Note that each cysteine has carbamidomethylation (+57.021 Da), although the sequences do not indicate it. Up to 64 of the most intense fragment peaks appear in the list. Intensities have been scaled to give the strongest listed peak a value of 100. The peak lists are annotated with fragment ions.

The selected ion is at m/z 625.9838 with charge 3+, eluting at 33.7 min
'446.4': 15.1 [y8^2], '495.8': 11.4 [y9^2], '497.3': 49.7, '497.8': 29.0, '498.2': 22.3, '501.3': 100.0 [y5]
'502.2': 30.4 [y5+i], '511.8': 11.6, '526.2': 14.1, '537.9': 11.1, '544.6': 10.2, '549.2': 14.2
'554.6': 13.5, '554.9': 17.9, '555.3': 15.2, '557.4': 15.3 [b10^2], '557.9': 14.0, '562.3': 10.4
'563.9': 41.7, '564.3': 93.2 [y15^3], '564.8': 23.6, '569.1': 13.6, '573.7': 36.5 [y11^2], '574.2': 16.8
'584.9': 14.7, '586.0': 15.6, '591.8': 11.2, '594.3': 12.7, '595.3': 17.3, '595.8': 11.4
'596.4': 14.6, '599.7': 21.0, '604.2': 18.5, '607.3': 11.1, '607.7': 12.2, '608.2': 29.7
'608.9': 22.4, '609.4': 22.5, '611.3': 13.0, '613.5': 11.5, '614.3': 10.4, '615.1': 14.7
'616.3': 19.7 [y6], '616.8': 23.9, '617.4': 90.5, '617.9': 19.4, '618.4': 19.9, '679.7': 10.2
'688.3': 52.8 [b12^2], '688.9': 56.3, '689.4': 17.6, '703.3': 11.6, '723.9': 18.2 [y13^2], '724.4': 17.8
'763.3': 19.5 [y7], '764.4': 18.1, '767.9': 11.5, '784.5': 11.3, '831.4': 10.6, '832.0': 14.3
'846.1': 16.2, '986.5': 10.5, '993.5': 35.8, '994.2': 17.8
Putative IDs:
#1 ADDKYHGVVKFDPATGR | probable
Modified residues: none
Formula: C83H126N24O26
Calculated mass: 1874.9275 Da
Mass error: +1.1 ppm
Matched intensity: 29%
Backbone bonds with an ion: 8 of 16
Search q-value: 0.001

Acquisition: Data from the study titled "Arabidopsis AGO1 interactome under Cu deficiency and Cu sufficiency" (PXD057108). Derived from Arabidopsis thaliana. The study searches for proteins interacting with ARGONAUTE 1 (AGO1) in Arabidopsis seedlings grown under copper deficiency or copper sufficiency. Twin-Strep-tagged AGO1 complexes from independent transgenic lines were affinity purified and identified by tandem MS, with a TST-GFP line as a control for nonspecific binding. Enzyme used for proteolysis: trypsin. Fragmentation by CID; spectra measured on Orbitrap Fusion. Fragment masses are of low resolution, good to about 0.5 m/z.